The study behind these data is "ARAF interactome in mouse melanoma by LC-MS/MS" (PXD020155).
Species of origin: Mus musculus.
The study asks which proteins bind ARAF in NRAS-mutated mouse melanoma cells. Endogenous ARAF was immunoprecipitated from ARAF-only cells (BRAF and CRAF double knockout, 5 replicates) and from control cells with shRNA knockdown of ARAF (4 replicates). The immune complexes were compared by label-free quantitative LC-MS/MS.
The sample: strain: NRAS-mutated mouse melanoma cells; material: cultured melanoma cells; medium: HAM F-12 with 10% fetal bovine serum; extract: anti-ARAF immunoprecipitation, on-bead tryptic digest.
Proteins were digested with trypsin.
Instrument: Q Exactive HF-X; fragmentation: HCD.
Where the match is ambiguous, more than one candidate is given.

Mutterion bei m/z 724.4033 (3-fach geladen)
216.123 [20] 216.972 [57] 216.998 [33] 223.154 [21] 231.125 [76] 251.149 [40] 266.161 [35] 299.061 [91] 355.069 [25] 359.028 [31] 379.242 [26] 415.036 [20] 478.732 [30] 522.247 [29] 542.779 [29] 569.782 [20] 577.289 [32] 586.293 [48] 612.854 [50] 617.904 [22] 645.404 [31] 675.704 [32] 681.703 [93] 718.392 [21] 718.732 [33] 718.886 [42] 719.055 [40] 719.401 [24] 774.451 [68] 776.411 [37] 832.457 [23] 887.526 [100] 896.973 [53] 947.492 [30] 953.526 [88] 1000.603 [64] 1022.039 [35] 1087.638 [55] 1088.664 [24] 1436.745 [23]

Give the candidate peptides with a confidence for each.
KHLEINPDHSIIETLRQK
Conf.: high
Lower-ranked matches: nothing close

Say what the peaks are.
y5 = 645.404, y6 = 774.451, y7 = 887.526, y8 = 1000.603, y9 = 1087.638, y10 2+ = 612.854, y12 2+ = 718.886, y15 2+ = 896.973, y16 2+ = 953.526, y17 2+ = 1022.039, y17 3+ = 681.703, b2 = 266.161, b3 = 379.242, b7 = 832.457, b8 = 947.492, b9 2+ = 542.779, b10 2+ = 586.293, b10-H2O 2+ = 577.289, p-H2O 3+ = 718.392, p-NH3 3+ = 718.732, int(HL-CO) = 223.154, int(HL) = 251.149